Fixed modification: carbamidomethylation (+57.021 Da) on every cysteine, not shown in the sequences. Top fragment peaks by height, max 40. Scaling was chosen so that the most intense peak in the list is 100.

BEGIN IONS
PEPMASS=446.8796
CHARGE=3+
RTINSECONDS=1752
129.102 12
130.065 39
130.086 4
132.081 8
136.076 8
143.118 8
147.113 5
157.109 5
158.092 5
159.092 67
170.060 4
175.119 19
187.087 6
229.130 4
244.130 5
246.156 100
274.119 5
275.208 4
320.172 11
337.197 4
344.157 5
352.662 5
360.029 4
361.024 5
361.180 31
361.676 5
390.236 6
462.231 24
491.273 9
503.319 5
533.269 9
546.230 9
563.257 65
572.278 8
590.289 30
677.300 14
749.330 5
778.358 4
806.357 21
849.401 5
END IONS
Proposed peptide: RYQDWGATN(deam)AR
Conf.: 99%
Calculated monoisotopic mass: 1337.6113 Da
Precursor mass error: +4.3 ppm
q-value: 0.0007
Species: Homo sapiens
Residues the ladder does not order: R1-Y2, Q3-D4
Identified fragments: imm. Y at 136.076; y1-H2O at 157.109; y1-NH3 at 158.092; imm. W at 159.092; y1 at 175.119; y2-NH3 at 229.130; y2 at 246.156; b2 at 320.172; y3-NH3 at 344.157; y3 at 361.180; y4 at 462.231; y5 at 533.269; b4-NH3 at 546.230; b4 at 563.257; y6-H2O at 572.278; y6 at 590.289; b5 at 749.330; a6 at 778.358; b6 at 806.357

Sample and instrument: Sample source (organism): Homo sapiens. Sample details: material: lens fiber cells; extract: urea-insoluble fraction; lens region: cortex. For digestion, trypsin was used. Run on Q Exactive, fragmented with HCD.